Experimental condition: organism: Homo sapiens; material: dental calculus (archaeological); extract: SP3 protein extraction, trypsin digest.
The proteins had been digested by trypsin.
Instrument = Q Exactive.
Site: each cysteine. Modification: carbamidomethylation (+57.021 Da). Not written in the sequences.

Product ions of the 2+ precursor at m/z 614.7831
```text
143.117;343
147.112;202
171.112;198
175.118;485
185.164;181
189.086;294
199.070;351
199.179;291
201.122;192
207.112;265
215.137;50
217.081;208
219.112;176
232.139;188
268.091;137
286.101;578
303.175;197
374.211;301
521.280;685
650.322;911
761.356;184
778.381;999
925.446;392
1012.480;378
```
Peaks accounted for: 175.118 [y1 +R] | 232.139 [y2 +G] | 303.175 [y3 +A] | 374.211 [y4 +A] | 521.280 [y5 +F] | 650.322 [y6 +E] | 778.381 [y7 +Q] | 925.446 [y8 +F] | 1012.480 [y9 +S] | 217.081 [b2 +DT] | 761.356 [y7-NH3] | 199.070 [b2-H2O] | 286.101 [b3-H2O] | 189.086 [a2] | 219.112 [int FA]
Assignment: DTSFQEFAAGR [secure, 99%]
Molecular formula: C53H77N15O19; Residues whose order the peaks leave open: D1-T2